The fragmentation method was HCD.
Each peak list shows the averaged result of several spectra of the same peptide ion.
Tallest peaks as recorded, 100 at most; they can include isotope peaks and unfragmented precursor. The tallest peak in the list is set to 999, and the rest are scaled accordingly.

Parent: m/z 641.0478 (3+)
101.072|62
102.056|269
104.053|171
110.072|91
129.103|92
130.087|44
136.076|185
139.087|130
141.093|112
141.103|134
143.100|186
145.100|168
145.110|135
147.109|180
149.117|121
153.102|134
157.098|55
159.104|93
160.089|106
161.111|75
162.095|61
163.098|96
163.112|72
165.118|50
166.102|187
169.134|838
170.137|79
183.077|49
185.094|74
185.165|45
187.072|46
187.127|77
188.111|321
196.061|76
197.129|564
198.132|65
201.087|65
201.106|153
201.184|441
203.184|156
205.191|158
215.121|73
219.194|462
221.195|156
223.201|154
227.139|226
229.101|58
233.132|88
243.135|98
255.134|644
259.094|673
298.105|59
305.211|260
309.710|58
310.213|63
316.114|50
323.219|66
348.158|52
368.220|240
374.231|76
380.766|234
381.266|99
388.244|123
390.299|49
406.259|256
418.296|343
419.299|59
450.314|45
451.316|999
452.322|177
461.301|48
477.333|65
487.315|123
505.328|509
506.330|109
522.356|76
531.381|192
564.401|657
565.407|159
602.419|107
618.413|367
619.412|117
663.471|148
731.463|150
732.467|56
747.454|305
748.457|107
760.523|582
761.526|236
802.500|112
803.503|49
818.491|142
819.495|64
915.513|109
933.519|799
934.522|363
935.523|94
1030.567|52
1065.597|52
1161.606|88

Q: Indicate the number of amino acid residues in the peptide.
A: 12 residues in total.

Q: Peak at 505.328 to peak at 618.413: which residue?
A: Taking the difference yields 113.085, in agreement with leucine or isoleucine (L/I), residue mass 113.084.

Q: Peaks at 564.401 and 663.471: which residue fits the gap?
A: A residue mass of 99.068, that of valine (V), matches the observed gap of 99.070.

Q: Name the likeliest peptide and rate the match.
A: (+304.21)-TVLEADPMPVIK(+304.21) (high)

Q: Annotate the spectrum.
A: [(102.06, "E immonium"), (104.05, "M immonium"), (298.11, "internal EAD-H2O"), (305.21, "cleaved tag"), (310.21, "internal PVI"), (316.11, "internal EAD"), (380.77, "y4++"), (381.27, "y4++ isotope"), (406.26, "b1"), (451.32, "y1"), (452.32, "y1 isotope"), (477.33, "a2"), (487.32, "b2-H2O"), (505.33, "b2"), (506.33, "b2 isotope"), (564.40, "y2"), (565.41, "y2 isotope"), (618.41, "b3"), (619.41, "b3 isotope"), (663.47, "y3"), (747.45, "b4"), (748.46, "b4 isotope"), (760.52, "y4"), (761.53, "y4 isotope"), (818.49, "b5"), (819.50, "b5 isotope"), (915.51, "b6-H2O"), (933.52, "b6"), (934.52, "b6 isotope"), (935.52, "b6 2nd isotope"), (1030.57, "b7"), (1161.61, "b8")]

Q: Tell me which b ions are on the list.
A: b1, b2, b3, b4, b5, b6, b7 and b8.

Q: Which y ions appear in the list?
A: y1, y2, y3 and y4.